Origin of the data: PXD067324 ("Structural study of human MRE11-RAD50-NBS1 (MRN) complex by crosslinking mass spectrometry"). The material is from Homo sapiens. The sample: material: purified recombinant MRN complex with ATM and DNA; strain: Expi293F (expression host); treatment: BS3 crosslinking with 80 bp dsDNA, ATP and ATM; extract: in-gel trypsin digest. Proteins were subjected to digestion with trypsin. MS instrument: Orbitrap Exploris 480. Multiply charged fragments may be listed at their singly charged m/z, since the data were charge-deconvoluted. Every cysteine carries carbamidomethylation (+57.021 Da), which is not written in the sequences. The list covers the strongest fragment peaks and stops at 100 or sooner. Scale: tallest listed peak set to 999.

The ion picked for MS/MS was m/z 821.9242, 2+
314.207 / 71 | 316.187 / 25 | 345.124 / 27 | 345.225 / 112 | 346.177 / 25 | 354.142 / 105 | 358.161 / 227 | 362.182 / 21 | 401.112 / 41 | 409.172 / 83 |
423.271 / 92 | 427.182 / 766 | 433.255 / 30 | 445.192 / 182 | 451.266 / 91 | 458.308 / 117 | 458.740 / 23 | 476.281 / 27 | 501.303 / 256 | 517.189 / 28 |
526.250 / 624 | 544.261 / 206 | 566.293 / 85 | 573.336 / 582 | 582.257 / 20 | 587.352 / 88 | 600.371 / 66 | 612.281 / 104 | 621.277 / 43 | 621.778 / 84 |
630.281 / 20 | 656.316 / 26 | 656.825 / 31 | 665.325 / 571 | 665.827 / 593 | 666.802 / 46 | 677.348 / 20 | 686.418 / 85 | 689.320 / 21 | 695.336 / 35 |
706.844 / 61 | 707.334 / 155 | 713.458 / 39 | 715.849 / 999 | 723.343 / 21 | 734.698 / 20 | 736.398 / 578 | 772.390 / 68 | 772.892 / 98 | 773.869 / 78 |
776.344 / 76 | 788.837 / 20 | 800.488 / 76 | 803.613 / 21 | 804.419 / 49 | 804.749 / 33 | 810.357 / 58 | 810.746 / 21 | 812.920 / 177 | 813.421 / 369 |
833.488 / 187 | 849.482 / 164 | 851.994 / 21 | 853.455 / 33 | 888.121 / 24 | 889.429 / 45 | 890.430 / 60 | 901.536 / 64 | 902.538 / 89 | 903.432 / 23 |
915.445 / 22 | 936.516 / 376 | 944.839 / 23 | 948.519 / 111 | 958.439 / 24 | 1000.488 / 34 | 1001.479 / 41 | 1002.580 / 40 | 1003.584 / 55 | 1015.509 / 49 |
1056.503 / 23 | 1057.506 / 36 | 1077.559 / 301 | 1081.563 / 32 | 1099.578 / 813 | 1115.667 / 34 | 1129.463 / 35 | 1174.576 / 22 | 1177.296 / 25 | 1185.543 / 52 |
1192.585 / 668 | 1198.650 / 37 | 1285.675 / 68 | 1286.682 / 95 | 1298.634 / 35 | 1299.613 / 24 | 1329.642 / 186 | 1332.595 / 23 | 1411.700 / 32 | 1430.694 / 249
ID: VITHDEDFVELLGR
Confidence: high
Organism: Homo sapiens
Ions assigned:
- b3, 314.207
- y3, 345.225
- THD internal, 354.142
- a4, 423.271
- b4-H2O, 433.255
- b4, 451.266
- y4, 458.308
- b5, 566.293
- y5, 587.352
- y11-H2O(2+), 656.316
- y11(2+), 665.325
- y11(2+)+i, 665.827
- y6, 686.418
- b6, 695.336
- y12-H2O(2+), 706.844
- y12-NH3(2+), 707.334
- y12(2+), 715.849
- y13(2+), 772.390
- y13(2+)+i, 772.892
- b7, 810.357
- p-H2O(2+), 812.920
- y7, 833.488
- y8, 948.519
- b9, 1056.503
- y9, 1077.559
- y10-H2O, 1174.576
- b10, 1185.543
- y10, 1192.585
- b11, 1298.634
- y11, 1329.642
- b12, 1411.700
- y12, 1430.694